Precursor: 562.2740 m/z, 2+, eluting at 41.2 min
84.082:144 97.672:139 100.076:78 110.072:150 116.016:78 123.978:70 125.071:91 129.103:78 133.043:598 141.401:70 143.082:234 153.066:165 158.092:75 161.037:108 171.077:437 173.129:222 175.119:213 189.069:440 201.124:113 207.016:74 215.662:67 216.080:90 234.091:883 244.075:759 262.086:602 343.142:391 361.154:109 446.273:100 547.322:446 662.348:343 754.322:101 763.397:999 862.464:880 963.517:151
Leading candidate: C[Carbamidomethyl]TVTDTATVR
Probability: 0.99
PTMs: carbamidomethylation on C1 | Elemental formula: C44H78N14O18S | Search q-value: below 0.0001 | Taxon: Leishmania tarentolae | Precursor neutral mass: 1122.533 Da
Annotated peaks: {"y(1) +R": 175.119, "y(4) +ATV": 446.273, "y(5) +T": 547.322, "y(6) +D": 662.348, "y(7) +T": 763.397, "y(8) +V": 862.464, "y(9) +T": 963.517, "b(2) +C[Carbamidomethyl]T": 262.086, "b(3) +V": 361.154, "y(1)-NH3": 158.092, "b(2)-H2O": 244.075, "b(3)-H2O": 343.142, "a(1)": 133.043, "a(2)": 234.091, "internal-TV-CO": 173.129, "internal-TV": 201.124}

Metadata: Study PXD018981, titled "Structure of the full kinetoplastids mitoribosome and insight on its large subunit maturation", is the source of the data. Species in the dataset: Leishmania tarentolae and Trypanosoma cruzi cruzi. Enzyme: trypsin. The mass spectrometer used for acquisition was Q Exactive.